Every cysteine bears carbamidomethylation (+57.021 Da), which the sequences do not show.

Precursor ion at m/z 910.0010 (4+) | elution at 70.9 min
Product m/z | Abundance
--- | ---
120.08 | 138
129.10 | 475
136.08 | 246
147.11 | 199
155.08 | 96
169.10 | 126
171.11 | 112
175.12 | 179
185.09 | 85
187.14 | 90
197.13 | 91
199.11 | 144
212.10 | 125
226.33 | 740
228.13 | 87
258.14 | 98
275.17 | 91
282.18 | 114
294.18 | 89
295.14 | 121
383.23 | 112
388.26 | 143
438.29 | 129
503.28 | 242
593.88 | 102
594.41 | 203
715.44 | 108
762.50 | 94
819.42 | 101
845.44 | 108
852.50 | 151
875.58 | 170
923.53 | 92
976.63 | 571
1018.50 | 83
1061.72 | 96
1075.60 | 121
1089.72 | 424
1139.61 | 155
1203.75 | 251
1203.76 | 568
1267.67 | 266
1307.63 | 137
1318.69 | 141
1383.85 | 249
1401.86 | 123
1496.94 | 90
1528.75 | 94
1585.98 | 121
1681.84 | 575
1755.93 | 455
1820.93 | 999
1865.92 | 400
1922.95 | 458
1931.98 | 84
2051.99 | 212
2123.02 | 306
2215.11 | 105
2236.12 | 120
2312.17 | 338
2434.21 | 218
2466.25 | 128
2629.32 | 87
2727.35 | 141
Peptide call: RKPVLPALTINPTIAEGPSPTSEGASEAHLVDLQK 90%
PTMs: none | Formula: C160H266N44O52 | Error: +6.2 ppm | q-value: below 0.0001 | Residues the ladder does not order: R1-L5, P6-A7, P12-T13, P18-S19, P20-E23, G24-A25, S26-E27, L30-V31
Assigned peaks:
* 129.10 = y1-H2O+
* 147.11 = y1+
* 155.08 = int(GP)
* 169.10 = int(PA)
* 171.11 = int(PT-CO)
* 185.09 = int(PS)
* 197.13 = int(PV)
* 199.11 = int(PT)
* 212.10 = int(NP)
* 228.13 = int(IN)
* 258.14 = y2-NH3+
* 275.17 = y2+
* 282.18 = int(LPA)
* 383.23 = int(PALT)
* 388.26 = y3+
* 438.29 = b8++
* 503.28 = y4+
* 593.88 = b11-NH3++
* 594.41 = b5+
* 715.44 = y6+
* 762.50 = b7+
* 852.50 = y7+
* 875.58 = b8+
* 923.53 = y8+
* 976.63 = b9+
* 1061.72 = a10+
* 1089.72 = b10+
* 1139.61 = y10+
* 1203.76 = b11+
* 1267.67 = y12+
* 1383.85 = b13-H2O+
* 1401.86 = b13+
* 1496.94 = b14-H2O+
* 1585.98 = b15+
* 1681.84 = y16+
* 1865.92 = y18+
* 1922.95 = y19+
* 2051.99 = y20+
* 2123.02 = y21+
* 2236.12 = y22+
* 2434.21 = y24+

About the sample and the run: The origin of the sample is Rattus norvegicus. Sample conditions: strain: Brown Norway; material: visual cortex; treatment: orchiectomy. The enzyme used for digestion was trypsin. The peptides were measured on Orbitrap Exploris 480.